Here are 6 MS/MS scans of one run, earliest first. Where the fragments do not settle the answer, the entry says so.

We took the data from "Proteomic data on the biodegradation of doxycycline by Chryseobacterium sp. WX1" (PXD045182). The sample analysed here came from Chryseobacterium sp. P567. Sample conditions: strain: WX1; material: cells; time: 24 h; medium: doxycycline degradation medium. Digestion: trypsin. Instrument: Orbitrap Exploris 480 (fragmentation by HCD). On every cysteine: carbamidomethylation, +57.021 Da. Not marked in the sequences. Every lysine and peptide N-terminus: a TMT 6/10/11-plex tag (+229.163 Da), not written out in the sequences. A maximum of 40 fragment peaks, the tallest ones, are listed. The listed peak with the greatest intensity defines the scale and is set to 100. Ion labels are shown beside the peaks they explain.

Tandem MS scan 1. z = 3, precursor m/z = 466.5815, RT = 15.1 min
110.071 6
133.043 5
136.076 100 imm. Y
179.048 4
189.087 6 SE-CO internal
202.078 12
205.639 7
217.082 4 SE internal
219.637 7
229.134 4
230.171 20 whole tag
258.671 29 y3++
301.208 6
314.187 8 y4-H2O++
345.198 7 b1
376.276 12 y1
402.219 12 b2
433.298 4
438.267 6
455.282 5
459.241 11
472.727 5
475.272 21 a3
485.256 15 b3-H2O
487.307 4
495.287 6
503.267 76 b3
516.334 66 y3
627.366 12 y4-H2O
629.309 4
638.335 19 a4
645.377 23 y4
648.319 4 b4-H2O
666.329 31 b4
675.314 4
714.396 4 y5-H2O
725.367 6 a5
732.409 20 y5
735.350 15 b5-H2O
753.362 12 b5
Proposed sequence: DGTYSEGT(-h2o)K (prob. 85%) / other (prob. 15%)
Modifications: dehydration on T8 | Order not fixed by the main ion series: G7-T8

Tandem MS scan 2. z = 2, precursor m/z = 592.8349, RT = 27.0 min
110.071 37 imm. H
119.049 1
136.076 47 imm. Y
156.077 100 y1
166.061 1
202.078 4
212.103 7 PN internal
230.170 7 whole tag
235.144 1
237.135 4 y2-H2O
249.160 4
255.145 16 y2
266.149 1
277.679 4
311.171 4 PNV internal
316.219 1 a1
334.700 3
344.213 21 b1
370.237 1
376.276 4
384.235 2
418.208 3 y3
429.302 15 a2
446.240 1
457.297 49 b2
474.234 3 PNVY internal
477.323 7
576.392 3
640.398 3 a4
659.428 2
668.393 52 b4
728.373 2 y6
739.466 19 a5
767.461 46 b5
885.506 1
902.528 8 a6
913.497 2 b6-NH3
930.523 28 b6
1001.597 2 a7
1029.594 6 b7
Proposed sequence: NIPNVYVH (prob. 99%)
Modifications: only the fixed ones | Order not fixed by the main ion series: P3-N4

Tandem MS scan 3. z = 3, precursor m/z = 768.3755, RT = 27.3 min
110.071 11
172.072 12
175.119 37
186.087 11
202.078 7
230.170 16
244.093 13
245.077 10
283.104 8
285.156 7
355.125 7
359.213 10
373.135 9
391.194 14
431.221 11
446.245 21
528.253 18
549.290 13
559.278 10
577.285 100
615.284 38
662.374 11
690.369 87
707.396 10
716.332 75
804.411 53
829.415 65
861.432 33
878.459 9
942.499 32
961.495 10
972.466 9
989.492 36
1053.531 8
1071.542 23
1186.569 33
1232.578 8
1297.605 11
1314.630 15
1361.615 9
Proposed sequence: no confident match

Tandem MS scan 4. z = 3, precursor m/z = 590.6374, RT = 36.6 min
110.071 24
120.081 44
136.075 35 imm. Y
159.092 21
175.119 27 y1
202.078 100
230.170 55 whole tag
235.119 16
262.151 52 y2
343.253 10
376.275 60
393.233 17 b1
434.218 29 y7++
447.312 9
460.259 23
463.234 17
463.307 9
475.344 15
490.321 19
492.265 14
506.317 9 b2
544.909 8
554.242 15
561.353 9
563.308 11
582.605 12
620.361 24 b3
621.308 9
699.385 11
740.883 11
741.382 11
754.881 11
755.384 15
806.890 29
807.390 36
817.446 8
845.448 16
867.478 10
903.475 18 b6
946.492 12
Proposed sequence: YINPADLLNNESR with a sodium ion in place of a proton (+21.982 Da); the site is not settled (prob. 90%)

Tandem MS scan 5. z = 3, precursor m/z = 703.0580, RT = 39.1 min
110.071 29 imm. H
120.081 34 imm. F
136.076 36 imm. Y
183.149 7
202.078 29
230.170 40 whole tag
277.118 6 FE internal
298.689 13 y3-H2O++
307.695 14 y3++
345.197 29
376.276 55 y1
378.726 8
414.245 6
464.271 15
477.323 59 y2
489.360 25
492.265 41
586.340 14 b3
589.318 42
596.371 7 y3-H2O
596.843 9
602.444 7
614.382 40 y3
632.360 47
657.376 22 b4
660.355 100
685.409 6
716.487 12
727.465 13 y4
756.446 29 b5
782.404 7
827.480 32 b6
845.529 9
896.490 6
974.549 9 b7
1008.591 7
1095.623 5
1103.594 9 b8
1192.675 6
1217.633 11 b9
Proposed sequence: LN(deam)QAVAFENYLHTK (prob. 75%) / LNQ(deam)AVAFENYLHTK (prob. 20%)
The site of the modification is ambiguous.

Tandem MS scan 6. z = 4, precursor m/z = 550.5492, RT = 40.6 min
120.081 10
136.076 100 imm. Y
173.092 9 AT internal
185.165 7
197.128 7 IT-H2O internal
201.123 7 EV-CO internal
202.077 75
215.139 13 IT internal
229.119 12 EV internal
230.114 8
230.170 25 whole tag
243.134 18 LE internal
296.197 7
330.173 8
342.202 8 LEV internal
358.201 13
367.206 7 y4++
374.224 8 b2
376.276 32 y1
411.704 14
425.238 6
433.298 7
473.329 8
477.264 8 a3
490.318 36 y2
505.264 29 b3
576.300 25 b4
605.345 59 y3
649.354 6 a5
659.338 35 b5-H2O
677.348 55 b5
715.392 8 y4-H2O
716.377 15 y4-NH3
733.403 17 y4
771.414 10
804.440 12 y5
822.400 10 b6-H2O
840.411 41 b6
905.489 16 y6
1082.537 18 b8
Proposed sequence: SGMATYLEVITAQN(deam)NK (prob. 98%)
Modifications: deamidation on N14 | Order not fixed by the main ion series: S1-G2, L7-E8, V9-I10